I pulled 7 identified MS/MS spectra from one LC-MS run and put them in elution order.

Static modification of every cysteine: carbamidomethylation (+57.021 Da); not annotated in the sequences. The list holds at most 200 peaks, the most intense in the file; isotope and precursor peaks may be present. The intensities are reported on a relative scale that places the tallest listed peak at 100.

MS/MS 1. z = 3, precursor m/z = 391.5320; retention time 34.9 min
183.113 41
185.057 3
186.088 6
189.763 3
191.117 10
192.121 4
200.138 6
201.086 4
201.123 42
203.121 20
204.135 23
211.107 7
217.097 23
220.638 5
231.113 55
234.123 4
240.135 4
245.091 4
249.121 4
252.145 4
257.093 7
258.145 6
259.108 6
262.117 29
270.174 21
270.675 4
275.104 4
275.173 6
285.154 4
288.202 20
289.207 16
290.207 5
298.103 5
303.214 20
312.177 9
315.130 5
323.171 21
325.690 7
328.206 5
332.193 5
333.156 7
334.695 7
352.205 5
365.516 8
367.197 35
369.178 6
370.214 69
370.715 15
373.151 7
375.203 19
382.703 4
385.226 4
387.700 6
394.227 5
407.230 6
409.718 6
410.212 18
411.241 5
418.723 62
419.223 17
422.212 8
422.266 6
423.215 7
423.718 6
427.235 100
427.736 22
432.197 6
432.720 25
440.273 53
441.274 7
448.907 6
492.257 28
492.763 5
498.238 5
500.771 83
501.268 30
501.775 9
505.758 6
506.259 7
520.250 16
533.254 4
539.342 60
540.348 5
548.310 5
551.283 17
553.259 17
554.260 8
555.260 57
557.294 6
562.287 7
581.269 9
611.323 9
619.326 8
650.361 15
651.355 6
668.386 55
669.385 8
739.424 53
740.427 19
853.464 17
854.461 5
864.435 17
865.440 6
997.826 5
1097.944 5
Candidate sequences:
  (+43.01)-EFNAEVHRK, 99%
Calculated mass: 1171.5734 Da
Error: +0.6 ppm
Taxon: Homo sapiens
Measured neutral mass: 1171.574 Da
What each peak is:
- 303.21: y2
- 440.27: y3
- 220.64: y3++
- 539.34: y4
- 270.17: y4++
- 668.39: y5
- 334.70: y5++
- 739.42: y6
- 370.21: y6++
- 853.46: y7
- 427.24: y7++
- 500.77: y8++
- 651.36: y5-NH3
- 325.69: y5-H2O++
- 418.72: y7-NH3++
- 492.26: y8-NH3++
- 186.09: internal-NA
- 201.09: internal-AE
- 234.12: internal-FN-CO
- 262.12: internal-FN
- 315.13: internal-NAE
- 333.16: internal-FNA
- 270.68: y4++ iso1
- 370.72: y6++ iso1
- 419.22: y7-NH3++ iso1
- 427.74: y7++ iso1
- 441.27: y3 iso1
- 501.27: y8++ iso1
- 501.78: y8++ iso2
- 540.35: y4 iso1
- 669.39: y5 iso1
- 740.43: y6 iso1
- 854.46: y7 iso1

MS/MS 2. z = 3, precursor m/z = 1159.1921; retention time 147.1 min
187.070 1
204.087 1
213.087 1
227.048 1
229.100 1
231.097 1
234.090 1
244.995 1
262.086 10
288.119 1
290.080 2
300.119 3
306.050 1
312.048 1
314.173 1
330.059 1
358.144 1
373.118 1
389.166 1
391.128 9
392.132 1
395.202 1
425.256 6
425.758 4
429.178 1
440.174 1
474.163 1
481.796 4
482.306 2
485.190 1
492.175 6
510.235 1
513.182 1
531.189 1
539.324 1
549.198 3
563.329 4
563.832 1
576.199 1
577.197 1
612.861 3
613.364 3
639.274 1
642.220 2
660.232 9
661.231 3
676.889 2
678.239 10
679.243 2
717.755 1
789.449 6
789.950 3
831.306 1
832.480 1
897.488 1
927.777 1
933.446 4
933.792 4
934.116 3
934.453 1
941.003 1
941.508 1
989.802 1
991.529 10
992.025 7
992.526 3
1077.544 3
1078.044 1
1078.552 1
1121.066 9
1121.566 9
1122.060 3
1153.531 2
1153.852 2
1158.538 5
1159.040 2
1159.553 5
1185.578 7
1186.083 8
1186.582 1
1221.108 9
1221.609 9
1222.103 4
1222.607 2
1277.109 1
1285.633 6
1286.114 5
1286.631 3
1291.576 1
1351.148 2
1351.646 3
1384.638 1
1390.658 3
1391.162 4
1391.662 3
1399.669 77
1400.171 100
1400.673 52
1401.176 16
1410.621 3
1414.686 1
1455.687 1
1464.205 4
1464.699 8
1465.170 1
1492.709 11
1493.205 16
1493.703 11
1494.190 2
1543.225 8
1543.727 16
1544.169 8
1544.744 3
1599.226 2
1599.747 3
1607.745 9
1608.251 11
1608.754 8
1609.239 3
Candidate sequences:
  TCETGEPMEAESGDTSSEGPAQVYLPGRGPPLR, 99%
Calculated mass: 3474.5668 Da
Error: -3.5 ppm
Taxon: Homo sapiens
Measured neutral mass: 3474.554 Da
What each peak is:
- 482.31: y4
- 539.32: y5
- 425.26: y8++
- 481.80: y9++
- 563.33: y10++
- 612.86: y11++
- 676.89: y12++
- 789.45: y15++
- 897.49: y17++
- 941.00: y18++
- 991.53: y19++
- 1077.54: y21++
- 1121.07: y22++
- 1185.58: y23++
- 1221.11: y24++
- 1285.63: y25++
- 1351.15: y26++
- 1399.67: y27++
- 1464.21: y28++
- 1492.71: y29++
- 1543.23: y30++
- 1607.75: y31++
- 262.09: b2
- 391.13: b3
- 492.18: b4
- 549.20: b5
- 678.24: b6
- 832.48: y8-NH3
- 1277.11: y25-NH3++
- 1390.66: y27-H2O++
- 1455.69: y28-NH3++
- 1599.23: y31-NH3++
- 373.12: b3-H2O
- 474.16: b4-H2O
- 531.19: b5-H2O
- 660.23: b6-H2O
- 234.09: a2
- 1153.53: p-NH3+++
- 187.07: internal-GE
- 213.09: internal-ET-H2O
- 229.10: internal-PM
- 231.10: internal-ET
- 288.12: internal-ETG
- 290.08: internal-CE
- 358.14: internal-EPM
- 429.18: internal-PMEA
- 392.13: b3 iso1
- 425.76: y8++ iso1
- 563.83: y10++ iso1
- 613.36: y11++ iso1
- 661.23: b6-H2O iso1
- 679.24: b6 iso1
- 789.95: y15++ iso1
- 941.51: y18++ iso1
- 992.03: y19++ iso1
- 992.53: y19++ iso2
- 1078.04: y21++ iso1
- 1078.55: y21++ iso2
- 1121.57: y22++ iso1
- 1122.06: y22++ iso2
- 1186.08: y23++ iso1
- 1186.58: y23++ iso2
- 1221.61: y24++ iso1
- 1222.10: y24++ iso2
- 1222.61: y24++ iso3
- 1351.65: y26++ iso1
- 1391.16: y27-H2O++ iso1
- 1391.66: y27-H2O++ iso2
- 1400.17: y27++ iso1
- 1400.67: y27++ iso2
- 1401.18: y27++ iso3
- 1464.70: y28++ iso1
- 1493.21: y29++ iso1
- 1493.70: y29++ iso2
- 1543.73: y30++ iso1
- 1608.25: y31++ iso1
- 1608.75: y31++ iso2

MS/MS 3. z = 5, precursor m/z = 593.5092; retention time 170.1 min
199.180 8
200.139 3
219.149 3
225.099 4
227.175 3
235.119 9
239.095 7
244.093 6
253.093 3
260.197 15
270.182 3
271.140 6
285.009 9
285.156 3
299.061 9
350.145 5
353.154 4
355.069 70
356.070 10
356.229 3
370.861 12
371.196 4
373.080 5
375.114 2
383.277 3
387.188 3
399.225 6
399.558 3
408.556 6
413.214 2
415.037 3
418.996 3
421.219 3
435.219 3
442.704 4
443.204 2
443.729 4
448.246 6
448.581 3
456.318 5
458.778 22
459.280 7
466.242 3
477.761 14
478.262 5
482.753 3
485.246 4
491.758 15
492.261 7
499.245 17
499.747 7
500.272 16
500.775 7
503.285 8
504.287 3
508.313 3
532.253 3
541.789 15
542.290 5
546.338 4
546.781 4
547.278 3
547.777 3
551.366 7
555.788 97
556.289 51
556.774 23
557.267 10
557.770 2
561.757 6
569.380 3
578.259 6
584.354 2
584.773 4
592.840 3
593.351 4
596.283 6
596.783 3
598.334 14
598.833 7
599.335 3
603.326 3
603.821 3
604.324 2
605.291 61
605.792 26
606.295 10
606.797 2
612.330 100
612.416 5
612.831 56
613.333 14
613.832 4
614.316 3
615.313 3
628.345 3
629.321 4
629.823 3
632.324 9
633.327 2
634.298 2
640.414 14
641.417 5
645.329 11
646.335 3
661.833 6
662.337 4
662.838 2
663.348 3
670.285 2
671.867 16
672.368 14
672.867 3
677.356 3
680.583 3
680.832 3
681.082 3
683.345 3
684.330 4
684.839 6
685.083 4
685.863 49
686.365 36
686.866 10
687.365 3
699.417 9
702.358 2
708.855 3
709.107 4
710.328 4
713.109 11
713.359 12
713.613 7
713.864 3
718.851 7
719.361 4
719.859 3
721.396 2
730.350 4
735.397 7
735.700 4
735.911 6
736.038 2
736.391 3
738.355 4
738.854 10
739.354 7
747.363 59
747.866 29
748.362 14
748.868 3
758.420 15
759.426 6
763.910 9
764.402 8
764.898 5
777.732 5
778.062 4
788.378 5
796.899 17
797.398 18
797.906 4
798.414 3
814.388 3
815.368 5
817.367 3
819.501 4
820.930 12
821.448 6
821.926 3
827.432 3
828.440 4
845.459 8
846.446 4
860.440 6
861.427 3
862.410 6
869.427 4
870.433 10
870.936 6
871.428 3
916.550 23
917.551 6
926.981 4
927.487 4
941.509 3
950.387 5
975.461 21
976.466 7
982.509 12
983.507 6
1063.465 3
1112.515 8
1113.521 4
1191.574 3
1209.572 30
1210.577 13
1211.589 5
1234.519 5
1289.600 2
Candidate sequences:
  IIRYPDSHQLFVGNLPHDIDENELK picked at isotope +1, 90%
Calculated mass: 2961.4985 Da
Taxon: Homo sapiens
Measured neutral mass: 2962.510 Da (M+1 peak)
What each peak is:
- 260.20: y2
- 503.29: y4
- 632.32: y5
- 860.44: y7
- 975.46: y8
- 1112.52: y9
- 1209.57: y10
- 605.29: y10++
- 661.83: y11++
- 718.85: y12++
- 796.90: y14++
- 870.43: y15++
- 926.98: y16++
- 735.70: y19+++
- 227.18: b2
- 383.28: b3
- 546.34: b4
- 758.42: b6
- 845.46: b7
- 982.51: b8
- 491.76: b8++
- 555.79: b9++
- 370.86: b9+++
- 612.33: b10++
- 408.56: b10+++
- 685.86: b11++
- 735.40: b12++
- 763.91: b13++
- 820.93: b14++
- 777.73: b20+++
- 614.32: y5-H2O
- 1191.57: y10-H2O
- 596.28: y10-H2O++
- 738.36: y13-H2O++
- 738.85: y13-NH3++
- 788.38: y14-NH3++
- 861.43: y15-H2O++
- 827.43: b7-H2O
- 482.75: b8-H2O++
- 546.78: b9-H2O++
- 603.33: b10-H2O++
- 677.36: b11-NH3++
- 199.18: a2
- 225.10: internal-SH
- 235.12: internal-PH
- 244.09: internal-EN
- 253.09: internal-HD
- 271.14: internal-VGN
- 285.16: internal-GNL
- 350.15: internal-PHD
- 353.15: internal-SHQ
- 466.24: internal-SHQL
- 532.25: internal-RYPD
- 578.26: internal-PHDID
- 371.20: b9+++ iso1
- 492.26: b8++ iso1
- 504.29: y4 iso1
- 547.28: b9-H2O++ iso1
- 547.78: b9-H2O++ iso2
- 556.29: b9++ iso1
- 596.78: y10-H2O++ iso1
- 605.79: y10++ iso1
- 606.30: y10++ iso2
- 606.80: y10++ iso3
- 612.83: b10++ iso1
- 613.33: b10++ iso2
- 613.83: b10++ iso3
- 615.31: y5-H2O iso1
- 633.33: y5 iso1
- 662.34: y11++ iso1
- 662.84: y11++ iso2
- 686.37: b11++ iso1
- 686.87: b11++ iso2
- 687.37: b11++ iso3
- 736.04: y19+++ iso1
- 739.35: y13-NH3++ iso1
- 759.43: b6 iso1
- 778.06: b20+++ iso1
- 797.40: y14++ iso1
- 797.91: y14++ iso2
- 798.41: y14++ iso3
- 828.44: b7-H2O iso1
- 870.94: y15++ iso1
- 927.49: y16++ iso1
- 976.47: y8 iso1
- 983.51: b8 iso1
- 1113.52: y9 iso1
- 1210.58: y10 iso1
- 1211.59: y10 iso2

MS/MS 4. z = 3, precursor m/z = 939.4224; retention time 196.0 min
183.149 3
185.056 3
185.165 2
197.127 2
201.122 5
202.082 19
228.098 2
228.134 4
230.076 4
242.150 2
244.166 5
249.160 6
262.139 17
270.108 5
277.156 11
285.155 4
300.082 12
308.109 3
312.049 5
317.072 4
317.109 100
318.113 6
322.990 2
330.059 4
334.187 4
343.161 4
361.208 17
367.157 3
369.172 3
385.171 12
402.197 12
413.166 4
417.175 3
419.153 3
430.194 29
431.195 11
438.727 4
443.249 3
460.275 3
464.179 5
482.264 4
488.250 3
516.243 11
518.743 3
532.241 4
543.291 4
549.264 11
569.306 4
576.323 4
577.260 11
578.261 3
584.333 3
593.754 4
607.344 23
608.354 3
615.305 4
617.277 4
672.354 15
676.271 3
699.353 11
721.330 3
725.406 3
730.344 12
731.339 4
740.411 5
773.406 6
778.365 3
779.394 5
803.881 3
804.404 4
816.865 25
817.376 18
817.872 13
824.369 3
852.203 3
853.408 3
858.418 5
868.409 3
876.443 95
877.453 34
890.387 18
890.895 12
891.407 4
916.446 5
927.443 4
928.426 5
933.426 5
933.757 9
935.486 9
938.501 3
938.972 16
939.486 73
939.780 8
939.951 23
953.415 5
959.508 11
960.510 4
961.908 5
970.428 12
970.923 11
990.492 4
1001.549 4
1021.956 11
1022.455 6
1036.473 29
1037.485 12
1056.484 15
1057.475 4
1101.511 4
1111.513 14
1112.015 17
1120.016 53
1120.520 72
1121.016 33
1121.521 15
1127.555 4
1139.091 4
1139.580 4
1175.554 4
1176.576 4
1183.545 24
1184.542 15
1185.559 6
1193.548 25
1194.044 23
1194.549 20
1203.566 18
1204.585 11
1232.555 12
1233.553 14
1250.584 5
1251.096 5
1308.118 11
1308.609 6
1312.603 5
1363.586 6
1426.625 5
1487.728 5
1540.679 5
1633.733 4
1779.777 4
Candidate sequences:
  SNDLFPVHHLDNNEFCPGDFVVDK picked at isotope +1, 90%
Calculated mass: 2814.2708 Da
Taxon: Homo sapiens
Measured neutral mass: 2815.245 Da (M+1 peak)
What each peak is:
- 262.14: y2
- 361.21: y3
- 460.28: y4
- 607.34: y5
- 779.39: y7
- 876.44: y8
- 438.73: y8++
- 1036.47: y9
- 518.74: y9++
- 1183.55: y10
- 1426.63: y12
- 1540.68: y13
- 953.42: y16++
- 1021.96: y17++
- 1120.02: y19++
- 1193.55: y20++
- 202.08: b2
- 317.11: b3
- 430.19: b4
- 577.26: b5
- 816.87: b14++
- 970.43: b16++
- 443.25: y4-NH3
- 1111.51: y19-NH3++
- 185.06: b2-NH3
- 300.08: b3-NH3
- 413.17: b4-NH3
- 961.91: b16-NH3++
- 402.20: a4
- 549.26: a5
- 933.43: p-NH3+++
- 197.13: internal-PV
- 230.08: internal-ND
- 270.11: internal-PGD
- 334.19: internal-PVH
- 343.16: internal-NDL
- 417.18: internal-PGDF
- 516.24: internal-PGDFV
- 584.33: internal-PVHHL
- 699.35: internal-PVHHLD
- 318.11: b3 iso1
- 431.20: b4 iso1
- 578.26: b5 iso1
- 608.35: y5 iso1
- 877.45: y8 iso1
- 933.76: p-NH3+++ iso1
- 970.92: b16++ iso1
- 1022.46: y17++ iso1
- 1037.49: y9 iso1
- 1112.02: y19-NH3++ iso1
- 1120.52: y19++ iso1
- 1121.02: y19++ iso2
- 1121.52: y19++ iso3
- 1184.54: y10 iso1
- 1194.04: y20++ iso1
- 1194.55: y20++ iso2

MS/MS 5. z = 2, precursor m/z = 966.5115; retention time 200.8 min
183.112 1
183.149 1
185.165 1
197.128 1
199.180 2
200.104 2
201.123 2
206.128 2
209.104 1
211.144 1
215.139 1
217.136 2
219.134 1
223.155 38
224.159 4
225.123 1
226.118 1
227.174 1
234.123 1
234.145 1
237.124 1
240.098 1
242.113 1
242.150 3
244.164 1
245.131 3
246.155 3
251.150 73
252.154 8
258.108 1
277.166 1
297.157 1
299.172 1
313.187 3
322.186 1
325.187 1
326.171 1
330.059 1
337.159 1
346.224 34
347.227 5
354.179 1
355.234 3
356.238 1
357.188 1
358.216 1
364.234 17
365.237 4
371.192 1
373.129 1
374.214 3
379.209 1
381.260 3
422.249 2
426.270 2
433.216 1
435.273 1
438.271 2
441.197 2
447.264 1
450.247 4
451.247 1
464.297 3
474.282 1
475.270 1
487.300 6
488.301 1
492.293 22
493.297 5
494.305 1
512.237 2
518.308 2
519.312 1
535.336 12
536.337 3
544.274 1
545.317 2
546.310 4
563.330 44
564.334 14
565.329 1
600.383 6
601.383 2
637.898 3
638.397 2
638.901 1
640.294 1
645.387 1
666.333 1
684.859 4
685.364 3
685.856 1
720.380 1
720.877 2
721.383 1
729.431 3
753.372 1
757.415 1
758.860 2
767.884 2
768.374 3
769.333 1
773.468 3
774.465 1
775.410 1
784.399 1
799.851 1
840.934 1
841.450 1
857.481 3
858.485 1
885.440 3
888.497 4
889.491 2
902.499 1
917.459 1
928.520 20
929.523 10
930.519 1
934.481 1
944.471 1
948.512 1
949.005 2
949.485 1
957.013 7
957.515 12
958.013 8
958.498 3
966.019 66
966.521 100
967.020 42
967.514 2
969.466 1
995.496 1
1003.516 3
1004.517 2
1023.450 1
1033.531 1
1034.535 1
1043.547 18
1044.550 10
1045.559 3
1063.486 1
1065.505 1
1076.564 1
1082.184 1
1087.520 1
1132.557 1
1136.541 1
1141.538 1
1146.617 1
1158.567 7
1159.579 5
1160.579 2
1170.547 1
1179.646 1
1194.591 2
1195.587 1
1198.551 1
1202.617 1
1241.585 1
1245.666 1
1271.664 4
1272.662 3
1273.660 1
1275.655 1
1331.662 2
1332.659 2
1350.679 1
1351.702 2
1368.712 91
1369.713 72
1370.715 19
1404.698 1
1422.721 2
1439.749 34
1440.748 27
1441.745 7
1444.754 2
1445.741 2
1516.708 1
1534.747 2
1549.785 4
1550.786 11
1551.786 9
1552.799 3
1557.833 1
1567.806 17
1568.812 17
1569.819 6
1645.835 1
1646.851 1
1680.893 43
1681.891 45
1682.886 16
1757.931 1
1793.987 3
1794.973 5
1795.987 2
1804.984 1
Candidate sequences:
  HLLQAPLDDAQEILQAR picked at isotope +1, 90%
Calculated mass: 1930.0272 Da
Taxon: Homo sapiens
Measured neutral mass: 1931.008 Da (M+1 peak)
What each peak is:
- 246.16: y2
- 374.21: y3
- 487.30: y4
- 600.38: y5
- 729.43: y6
- 857.48: y7
- 928.52: y8
- 1043.55: y9
- 1158.57: y10
- 1271.66: y11
- 1368.71: y12
- 684.86: y12++
- 1439.75: y13
- 720.38: y13++
- 1567.81: y14
- 1680.89: y15
- 1793.99: y16
- 251.15: b2
- 364.23: b3
- 492.29: b4
- 563.33: b5
- 773.47: b7
- 888.50: b8
- 1003.52: b9
- 1202.62: b11
- 1331.66: b12
- 666.33: b12++
- 1444.75: b13
- 1557.83: b14
- 357.19: y3-NH3
- 1141.54: y10-NH3
- 1422.72: y13-NH3
- 1549.79: y14-H2O
- 1550.79: y14-NH3
- 346.22: b3-H2O
- 474.28: b4-H2O
- 475.27: b4-NH3
- 545.32: b5-H2O
- 223.16: a2
- 464.30: a4
- 535.34: a5
- 957.01: p-H2O++
- 957.52: p-NH3++
- 966.02: p++
- 183.15: internal-PL-CO
- 199.18: internal-LL-CO
- 200.10: internal-QA
- 211.14: internal-PL
- 227.17: internal-LL
- 240.10: internal-QE-H2O
- 242.15: internal-LQ
- 258.11: internal-QE
- 297.16: internal-QAP
- 313.19: internal-LQA
- 326.17: internal-PLD
- 355.23: internal-LLQ
- 371.19: internal-QEI
- 426.27: internal-LLQA
- 441.20: internal-PLDD
- 512.24: internal-PLDDA
- 640.29: internal-PLDDAQ
- 224.16: a2 iso1
- 252.15: b2 iso1
- 347.23: b3-H2O iso1
- 356.24: internal-LLQ iso1
- 365.24: b3 iso1
- 488.30: y4 iso1
- 493.30: b4 iso1
- 494.31: b4 iso2
- 536.34: a5 iso1
- 564.33: b5 iso1
- 601.38: y5 iso1
- 685.36: y12++ iso1
- 720.88: y13++ iso1
- 721.38: y13++ iso2
- 774.47: b7 iso1
- 858.49: y7 iso1
- 929.52: y8 iso1
- 930.52: y8 iso2
- 958.01: p-NH3++ iso1
- 966.52: p++ iso1
- 967.02: p++ iso2
- 967.51: p++ iso3
- 1004.52: b9 iso1
- 1044.55: y9 iso1
- 1045.56: y9 iso2
- 1159.58: y10 iso1
- 1160.58: y10 iso2
- 1272.66: y11 iso1
- 1273.66: y11 iso2
- 1332.66: b12 iso1
- 1369.71: y12 iso1
- 1370.72: y12 iso2
- 1440.75: y13 iso1
- 1441.75: y13 iso2
- 1551.79: y14-NH3 iso1
- 1552.80: y14-NH3 iso2
- 1568.81: y14 iso1
- 1569.82: y14 iso2
- 1681.89: y15 iso1
- 1682.89: y15 iso2

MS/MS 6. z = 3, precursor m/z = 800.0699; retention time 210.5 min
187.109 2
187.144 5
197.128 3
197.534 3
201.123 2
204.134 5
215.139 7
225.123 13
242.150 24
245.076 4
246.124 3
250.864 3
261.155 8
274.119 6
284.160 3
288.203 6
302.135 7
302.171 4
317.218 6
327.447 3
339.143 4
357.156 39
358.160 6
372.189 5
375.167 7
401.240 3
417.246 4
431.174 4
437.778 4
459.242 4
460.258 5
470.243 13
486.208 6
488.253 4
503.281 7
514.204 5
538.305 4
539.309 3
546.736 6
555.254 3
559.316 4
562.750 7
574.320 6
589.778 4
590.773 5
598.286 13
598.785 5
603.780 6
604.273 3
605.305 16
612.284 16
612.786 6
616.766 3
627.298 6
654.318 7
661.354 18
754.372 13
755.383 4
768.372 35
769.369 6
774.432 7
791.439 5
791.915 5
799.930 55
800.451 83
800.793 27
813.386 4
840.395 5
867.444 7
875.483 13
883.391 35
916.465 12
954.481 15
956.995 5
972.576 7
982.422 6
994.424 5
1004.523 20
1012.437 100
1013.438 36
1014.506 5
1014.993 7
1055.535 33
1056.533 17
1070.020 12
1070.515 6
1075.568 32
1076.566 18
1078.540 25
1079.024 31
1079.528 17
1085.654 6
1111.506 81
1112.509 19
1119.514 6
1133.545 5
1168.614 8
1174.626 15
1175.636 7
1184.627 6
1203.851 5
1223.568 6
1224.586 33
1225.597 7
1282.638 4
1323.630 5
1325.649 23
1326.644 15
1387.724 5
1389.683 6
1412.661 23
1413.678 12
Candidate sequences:
  LQEDTSAHQNVVAETLSALENK picked at isotope +1, 90%
Calculated mass: 2396.1819 Da
Taxon: Homo sapiens
Measured neutral mass: 2397.188 Da (M+1 peak)
What each peak is:
- 261.16: y2
- 503.28: y4
- 574.32: y5
- 661.35: y6
- 774.43: y7
- 875.48: y8
- 1004.52: y9
- 1075.57: y10
- 1174.63: y11
- 1387.72: y13
- 1078.54: y20++
- 242.15: b2
- 562.75: b10++
- 1223.57: b11
- 612.28: b11++
- 372.19: y3-H2O
- 1070.02: y20-NH3++
- 1133.55: y21-H2O++
- 225.12: b2-NH3
- 603.78: b11-NH3++
- 284.16: internal-TLS-H2O
- 302.14: internal-AET
- 302.17: internal-TLS
- 612.79: b11++ iso1
- 1070.52: y20-NH3++ iso1
- 1076.57: y10 iso1
- 1175.64: y11 iso1

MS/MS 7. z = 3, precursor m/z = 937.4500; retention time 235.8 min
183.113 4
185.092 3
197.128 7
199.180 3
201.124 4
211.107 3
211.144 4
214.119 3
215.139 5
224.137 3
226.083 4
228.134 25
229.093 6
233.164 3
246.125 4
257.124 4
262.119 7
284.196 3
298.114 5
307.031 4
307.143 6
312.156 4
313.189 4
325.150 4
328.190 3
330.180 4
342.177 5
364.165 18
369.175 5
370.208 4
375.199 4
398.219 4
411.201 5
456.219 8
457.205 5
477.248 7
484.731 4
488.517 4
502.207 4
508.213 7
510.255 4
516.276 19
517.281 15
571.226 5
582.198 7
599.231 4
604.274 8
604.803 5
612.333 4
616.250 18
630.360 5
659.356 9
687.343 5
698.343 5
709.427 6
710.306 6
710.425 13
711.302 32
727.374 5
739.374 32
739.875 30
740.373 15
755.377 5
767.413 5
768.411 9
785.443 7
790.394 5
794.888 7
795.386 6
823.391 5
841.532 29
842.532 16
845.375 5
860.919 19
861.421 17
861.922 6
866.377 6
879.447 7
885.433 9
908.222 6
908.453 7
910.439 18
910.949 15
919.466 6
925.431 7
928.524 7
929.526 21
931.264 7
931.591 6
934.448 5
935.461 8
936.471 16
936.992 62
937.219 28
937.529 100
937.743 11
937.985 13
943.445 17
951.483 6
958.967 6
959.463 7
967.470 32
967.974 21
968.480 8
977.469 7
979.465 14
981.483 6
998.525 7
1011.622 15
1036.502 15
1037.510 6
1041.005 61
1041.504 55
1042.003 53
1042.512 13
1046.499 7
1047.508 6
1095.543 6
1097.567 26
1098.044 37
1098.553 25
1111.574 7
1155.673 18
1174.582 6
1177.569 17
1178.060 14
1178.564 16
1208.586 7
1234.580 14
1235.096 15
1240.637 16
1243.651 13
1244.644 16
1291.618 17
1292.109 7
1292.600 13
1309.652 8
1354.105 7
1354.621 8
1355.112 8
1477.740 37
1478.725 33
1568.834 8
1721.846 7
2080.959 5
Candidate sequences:
  INNNCIFNVNEPATTKLEEMLGCK picked at isotope +1, 90%
Calculated mass: 2808.3245 Da
Taxon: Homo sapiens
Measured neutral mass: 2809.328 Da (M+1 peak)
What each peak is:
- 307.14: y2
- 364.17: y3
- 477.25: y4
- 369.18: y6++
- 866.38: y7
- 979.47: y8
- 1208.59: y10
- 604.80: y10++
- 1309.65: y11
- 1477.74: y13
- 739.37: y13++
- 860.92: y15++
- 910.44: y16++
- 967.47: y17++
- 1041.01: y18++
- 1177.57: y20++
- 1234.58: y21++
- 823.39: y21+++
- 1291.62: y22++
- 228.13: b2
- 342.18: b3
- 456.22: b4
- 616.25: b5
- 794.89: y14-H2O++
- 958.97: y17-NH3++
- 211.11: b2-NH3
- 325.15: b3-NH3
- 599.23: b5-NH3
- 214.12: internal-NV
- 229.09: internal-NN
- 262.12: internal-FN
- 375.20: internal-IFN
- 457.21: internal-NVNE
- 502.21: internal-NNCI
- 739.88: y13++ iso1
- 740.37: y13++ iso2
- 795.39: y14-H2O++ iso1
- 861.42: y15++ iso1
- 861.92: y15++ iso2
- 959.46: y17-NH3++ iso1
- 967.97: y17++ iso1
- 968.48: y17++ iso2
- 1041.50: y18++ iso1
- 1042.00: y18++ iso2
- 1042.51: y18++ iso3
- 1292.11: y22++ iso1
- 1292.60: y22++ iso2

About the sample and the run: The sample was sourced from Homo sapiens. Peptides were produced with trypsin as the protease. Fragmented by HCD.